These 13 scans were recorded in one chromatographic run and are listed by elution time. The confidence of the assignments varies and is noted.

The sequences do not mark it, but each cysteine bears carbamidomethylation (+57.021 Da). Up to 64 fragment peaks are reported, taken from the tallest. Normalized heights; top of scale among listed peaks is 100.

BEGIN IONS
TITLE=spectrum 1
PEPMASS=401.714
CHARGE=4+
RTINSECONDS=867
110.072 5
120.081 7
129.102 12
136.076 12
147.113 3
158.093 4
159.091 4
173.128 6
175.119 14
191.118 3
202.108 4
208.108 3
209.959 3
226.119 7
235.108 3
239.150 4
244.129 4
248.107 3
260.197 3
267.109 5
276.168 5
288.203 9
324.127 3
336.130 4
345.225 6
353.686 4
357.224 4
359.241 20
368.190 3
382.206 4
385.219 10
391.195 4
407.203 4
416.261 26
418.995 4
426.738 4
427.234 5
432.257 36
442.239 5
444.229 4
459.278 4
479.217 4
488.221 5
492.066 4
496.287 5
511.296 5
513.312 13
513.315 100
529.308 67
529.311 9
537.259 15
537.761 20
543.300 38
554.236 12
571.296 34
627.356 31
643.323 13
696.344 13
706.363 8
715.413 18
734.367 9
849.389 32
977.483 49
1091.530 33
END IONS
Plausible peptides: {"VREWYDKNPGAIR": "secure"}
Modifications: none
Explained intensity: 63%
Interpreted peaks:
ion	m/z
b_2-NH3++	120.081
imm(Y)	136.076
y_1-NH3	158.093
imm(W)	159.091
y_1	175.119
int(PGA)	226.119
b_2-NH3	239.150
int(DK)	244.129
y_2	288.203
a_3	357.224
y_3	359.241
b_3-NH3	368.190
b_3	385.219
y_4	416.261
y_8-H2O++	426.738
y_8-NH3++	427.234
y_5-NH3	496.287
y_5	513.315
b_8-H2O++	537.259
b_8-H2O++ iso1	537.761
a_4	543.300
b_4	571.296
y_6	627.356
b_12-H2O++	706.363
b_5	734.367
b_6	849.389
b_7	977.483
b_8	1091.530
Likely co-fragmented peptide: AFEHSVPSGLR/3 at m/z 400.54, with y_3 345.225, y_4 432.257, y_5 529.308, y_7 715.413

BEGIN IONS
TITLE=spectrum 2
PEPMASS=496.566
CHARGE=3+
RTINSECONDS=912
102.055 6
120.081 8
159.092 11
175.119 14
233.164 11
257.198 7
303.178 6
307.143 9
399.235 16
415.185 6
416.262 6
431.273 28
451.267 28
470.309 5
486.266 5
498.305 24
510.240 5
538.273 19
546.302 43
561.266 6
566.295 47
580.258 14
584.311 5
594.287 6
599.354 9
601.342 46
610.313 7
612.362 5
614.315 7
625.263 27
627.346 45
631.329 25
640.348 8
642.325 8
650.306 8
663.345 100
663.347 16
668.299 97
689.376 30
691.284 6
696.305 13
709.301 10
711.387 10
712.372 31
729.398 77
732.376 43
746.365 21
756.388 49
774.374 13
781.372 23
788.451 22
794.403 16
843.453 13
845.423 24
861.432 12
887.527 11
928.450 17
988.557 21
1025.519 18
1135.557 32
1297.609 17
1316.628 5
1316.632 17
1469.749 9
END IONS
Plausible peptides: {"KM(+15.99)YADAEPDYLR": "probable"}
Modifications: oxidation on M2
Explained intensity: 15%
Interpreted peaks:
ion	m/z
imm(E)	102.055
y_1	175.119
y_3	451.267
b_4	510.240
b_5-CH4SO	561.266
y_4	566.295
b_5	625.263
y_5	663.347
b_6	696.305
y_6-H2O	774.374
y_7-H2O	845.423

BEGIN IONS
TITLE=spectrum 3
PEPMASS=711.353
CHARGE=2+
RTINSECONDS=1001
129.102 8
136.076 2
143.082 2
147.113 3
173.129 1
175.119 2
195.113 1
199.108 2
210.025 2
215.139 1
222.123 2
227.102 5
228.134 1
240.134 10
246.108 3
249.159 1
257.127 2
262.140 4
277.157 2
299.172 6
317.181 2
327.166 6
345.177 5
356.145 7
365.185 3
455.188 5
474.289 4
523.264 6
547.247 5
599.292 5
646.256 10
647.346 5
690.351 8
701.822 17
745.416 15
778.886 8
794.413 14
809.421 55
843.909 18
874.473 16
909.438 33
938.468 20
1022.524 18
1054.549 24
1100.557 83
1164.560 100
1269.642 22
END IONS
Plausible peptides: {"EKPEEPLSFM(+15.99)AK": "secure"}
Modifications: oxidation on M10
Explained intensity: 51%
Interpreted peaks:
ion	m/z
y_1-H2O	129.102
y_1	147.113
b_2-H2O	240.134
int(PEE)	356.145
y_3	365.185
y_5	599.292
y_7	809.421
y_8	938.468
y_10-CH4SO	1100.557
y_10	1164.560
Likely co-fragmented peptide: SGTVVMGTQSQSVHEQLVDK/3 at m/z 710.69, with b_3 246.108, y_2 262.140, b_4 345.177, y_4 474.289, y_9 1054.549, y_11 1269.642

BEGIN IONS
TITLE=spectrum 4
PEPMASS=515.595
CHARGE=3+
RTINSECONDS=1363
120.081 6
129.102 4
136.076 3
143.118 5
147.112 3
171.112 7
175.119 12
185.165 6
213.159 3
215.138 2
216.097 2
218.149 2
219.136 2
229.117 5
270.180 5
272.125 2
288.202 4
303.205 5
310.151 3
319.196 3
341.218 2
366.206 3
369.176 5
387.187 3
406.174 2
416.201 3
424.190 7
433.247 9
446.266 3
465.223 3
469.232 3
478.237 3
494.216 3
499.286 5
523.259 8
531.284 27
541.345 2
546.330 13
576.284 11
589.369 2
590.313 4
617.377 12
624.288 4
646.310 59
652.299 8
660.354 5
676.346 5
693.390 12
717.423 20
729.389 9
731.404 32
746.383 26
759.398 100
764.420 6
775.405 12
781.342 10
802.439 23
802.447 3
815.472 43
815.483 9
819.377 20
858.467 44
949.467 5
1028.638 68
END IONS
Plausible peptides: {"TAHNVEEAFINTAK": "probable"}
Modifications: none
Explained intensity: 13%
Interpreted peaks:
ion	m/z
imm(F)	120.081
y_1-H2O	129.102
y_1	147.112
y_2	218.149
b_3	310.151
y_3	319.196
b_4-H2O	406.174
b_4	424.190
y_4	433.247
b_5	523.259
y_5	546.330
b_6	652.299
y_6	693.390
y_7	764.420
b_7	781.342

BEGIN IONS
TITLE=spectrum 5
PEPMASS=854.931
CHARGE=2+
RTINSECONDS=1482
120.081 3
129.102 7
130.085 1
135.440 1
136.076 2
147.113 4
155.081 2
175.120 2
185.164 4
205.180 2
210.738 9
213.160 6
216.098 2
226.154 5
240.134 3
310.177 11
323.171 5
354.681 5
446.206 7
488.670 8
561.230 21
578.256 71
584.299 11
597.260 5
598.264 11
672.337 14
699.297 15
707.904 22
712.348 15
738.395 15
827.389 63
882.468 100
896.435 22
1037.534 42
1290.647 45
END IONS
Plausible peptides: {"KPGSVDQDPIFSQYK": "probable"}
Modifications: none
Explained intensity: 48%
Interpreted peaks:
ion	m/z
imm(F)	120.081
y_1-H2O	129.102
y_1-NH3	130.085
imm(Y)	136.076
y_1	147.113
int(PG)	155.081
int(SQ)	216.098
b_2	226.154
y_2	310.177
b_6	584.299
y_5	672.337
b_8	827.389
y_7	882.468
b_10	1037.534

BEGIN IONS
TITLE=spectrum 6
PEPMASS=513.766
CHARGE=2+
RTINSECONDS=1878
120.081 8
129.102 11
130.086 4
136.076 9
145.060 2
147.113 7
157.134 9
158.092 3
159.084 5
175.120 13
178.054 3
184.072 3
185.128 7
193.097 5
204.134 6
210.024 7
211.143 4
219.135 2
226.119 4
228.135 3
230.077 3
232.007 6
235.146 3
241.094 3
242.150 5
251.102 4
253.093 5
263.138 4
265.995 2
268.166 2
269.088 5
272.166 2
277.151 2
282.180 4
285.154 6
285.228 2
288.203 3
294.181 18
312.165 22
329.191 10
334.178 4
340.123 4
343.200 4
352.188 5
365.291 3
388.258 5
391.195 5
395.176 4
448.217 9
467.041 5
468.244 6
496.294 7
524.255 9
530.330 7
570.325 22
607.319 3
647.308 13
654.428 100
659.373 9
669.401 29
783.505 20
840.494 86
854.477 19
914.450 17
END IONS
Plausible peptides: {"GDGGAVYIFK": "secure"}
Modifications: none
Explained intensity: 26%
Interpreted peaks:
ion	m/z
imm(F)	120.081
y_1-H2O	129.102
y_1-NH3	130.086
imm(Y)	136.076
a_2	145.060
y_1	147.113
int(GAV)	228.135
b_3	230.077
b_4-H2O	269.088
int(GGAV)	285.154
y_2	294.181
int(AVY)	334.178
b_5-H2O	340.123
int(GAVY)	391.195
y_4	570.325
y_5	669.401
y_8	854.477

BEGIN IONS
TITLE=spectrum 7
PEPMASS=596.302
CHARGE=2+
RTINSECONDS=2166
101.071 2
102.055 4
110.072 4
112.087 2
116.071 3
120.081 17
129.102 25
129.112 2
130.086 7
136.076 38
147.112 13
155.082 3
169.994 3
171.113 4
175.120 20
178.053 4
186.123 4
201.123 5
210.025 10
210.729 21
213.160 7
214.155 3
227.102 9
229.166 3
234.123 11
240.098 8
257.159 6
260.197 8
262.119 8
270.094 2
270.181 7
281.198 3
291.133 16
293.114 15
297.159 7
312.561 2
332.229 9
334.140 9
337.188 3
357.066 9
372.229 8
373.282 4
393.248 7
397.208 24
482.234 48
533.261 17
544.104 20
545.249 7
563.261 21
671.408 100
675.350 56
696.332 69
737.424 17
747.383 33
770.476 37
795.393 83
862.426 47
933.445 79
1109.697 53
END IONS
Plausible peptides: {"(-17.03)-QTALVVDSGYR": "favoured"}
Interpreted peaks:
ion	m/z
imm(Q)	101.071
imm(R-NH3)	112.087
imm(R)	129.112
imm(Y)	136.076
y_1	175.120
b_4	397.208
y_4	482.234
y_6	696.332
y_7	795.393

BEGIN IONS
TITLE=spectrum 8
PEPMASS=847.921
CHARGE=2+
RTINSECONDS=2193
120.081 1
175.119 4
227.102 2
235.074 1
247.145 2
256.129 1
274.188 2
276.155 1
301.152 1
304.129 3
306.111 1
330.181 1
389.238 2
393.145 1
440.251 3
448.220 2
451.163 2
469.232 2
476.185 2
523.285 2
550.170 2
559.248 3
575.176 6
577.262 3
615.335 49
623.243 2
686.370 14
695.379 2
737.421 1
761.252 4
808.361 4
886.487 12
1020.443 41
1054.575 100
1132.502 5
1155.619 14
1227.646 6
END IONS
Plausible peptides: {"FSSM(+15.99)ATPASLAPEIEK": "probable"}
Modifications: oxidation on M4
Explained intensity: 71%
Interpreted peaks:
ion	m/z
imm(F)	120.081
int(PE)	227.102
int(SM(+15.99))	235.074
int(PAS)	256.129
y_2	276.155
b_3-H2O	304.129
int(SM(+15.99)A)	306.111
y_3	389.238
int(SSM(+15.99)A)	393.145
int(PASLA)	440.251
b_4-H2O	451.163
int(PEIE)	469.232
b_6-CH4SO	577.262
y_5	615.335
b_6-H2O	623.243
y_6	686.370
y_8	886.487
y_10	1054.575
y_11	1155.619

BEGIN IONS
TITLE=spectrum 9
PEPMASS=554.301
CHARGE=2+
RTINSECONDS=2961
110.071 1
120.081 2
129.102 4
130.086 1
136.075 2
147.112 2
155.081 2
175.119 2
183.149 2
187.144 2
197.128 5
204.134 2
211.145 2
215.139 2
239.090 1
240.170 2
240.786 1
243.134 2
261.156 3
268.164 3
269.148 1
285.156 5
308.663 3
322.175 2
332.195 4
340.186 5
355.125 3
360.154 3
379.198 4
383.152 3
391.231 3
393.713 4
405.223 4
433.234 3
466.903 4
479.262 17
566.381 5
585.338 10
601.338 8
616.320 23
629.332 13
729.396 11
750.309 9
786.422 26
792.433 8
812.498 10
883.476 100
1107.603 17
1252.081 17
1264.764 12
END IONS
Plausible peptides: {"(-17.03)-QLPGLHFAGGK": "secure"}
Modifications: cyclisation to pyroglutamate on the N-terminus
Explained intensity: 63%
Interpreted peaks:
ion	m/z
imm(H)	110.071
imm(F)	120.081
y_1-H2O	129.102
y_1-NH3	130.086
y_1	147.112
int(PG)	155.081
int(LP-CO)	183.149
a_2	197.128
y_2	204.134
int(LP)	211.145
y_3	261.156
int(LPG)	268.164
y_6++	308.663
b_3	322.175
y_4	332.195
b_4	379.198
y_8++	393.713
int(PGLH)	405.223
y_5	479.262
y_6	616.320
b_6	629.332
y_7	729.396
y_8	786.422
y_9	883.476

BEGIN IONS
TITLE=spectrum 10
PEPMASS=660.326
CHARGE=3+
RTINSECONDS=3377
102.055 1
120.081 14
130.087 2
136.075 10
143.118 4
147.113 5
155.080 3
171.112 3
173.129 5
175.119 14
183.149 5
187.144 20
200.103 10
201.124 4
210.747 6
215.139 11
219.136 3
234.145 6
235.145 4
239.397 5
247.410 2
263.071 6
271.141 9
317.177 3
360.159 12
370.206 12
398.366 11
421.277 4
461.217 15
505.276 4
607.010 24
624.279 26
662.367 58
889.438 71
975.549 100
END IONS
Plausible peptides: {"GAAAVISCVGGFGSAEEQLR": "probable"}
Modifications: only the fixed ones
Explained intensity: 27%
Interpreted peaks:
ion	m/z
imm(E)	102.055
imm(F)	120.081
y_1	175.119
b_3	200.103
b_4	271.141
b_5	370.206
y_8	889.438

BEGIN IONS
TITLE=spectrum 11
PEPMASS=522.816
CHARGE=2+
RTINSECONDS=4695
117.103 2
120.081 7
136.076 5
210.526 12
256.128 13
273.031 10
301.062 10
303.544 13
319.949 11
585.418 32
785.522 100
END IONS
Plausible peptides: {"VCSLLALLR": "probable"}
Modifications: only the fixed ones
Explained intensity: 61%
Interpreted peaks:
ion	m/z
y_5	585.418
y_7	785.522

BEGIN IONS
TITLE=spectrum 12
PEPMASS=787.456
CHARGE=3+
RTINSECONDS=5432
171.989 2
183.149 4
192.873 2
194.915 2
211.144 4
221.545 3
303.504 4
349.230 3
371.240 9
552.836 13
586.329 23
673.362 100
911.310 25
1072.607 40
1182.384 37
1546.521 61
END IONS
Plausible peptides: {"LAPLLEKLPELAASQLSGSAPVR": "uncertain"}
Interpreted peaks:
ion	m/z
int(PL-CO)	183.149
int(PL)	211.144
y_3	371.240
b_10++	552.836
y_6	586.329
y_7	673.362

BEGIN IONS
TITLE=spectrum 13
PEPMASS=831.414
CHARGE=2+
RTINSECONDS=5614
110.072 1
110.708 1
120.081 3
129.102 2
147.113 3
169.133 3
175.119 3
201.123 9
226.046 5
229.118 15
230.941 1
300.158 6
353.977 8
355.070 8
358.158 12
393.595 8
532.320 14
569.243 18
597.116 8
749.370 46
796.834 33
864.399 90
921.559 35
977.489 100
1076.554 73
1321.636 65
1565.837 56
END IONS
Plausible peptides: {"DLIEDVLDTSELGSR": "probable"}
Modifications: none
Explained intensity: 56%
Interpreted peaks:
ion	m/z
y_1	175.119
a_2	201.123
b_2	229.118
int(IED)	358.158
y_7	749.370
y_8	864.399
y_9	977.489
y_10	1076.554

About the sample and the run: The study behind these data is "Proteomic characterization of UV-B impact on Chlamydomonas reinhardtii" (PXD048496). Organism(s): Chlamydomonas reinhardtii. Recorded for this sample: material: cells, membrane-enriched pellet; treatment: UV-B; time: 16 h; medium: High Salt Medium. enzyme=trypsin. Instrument for these spectra: Q Exactive HF.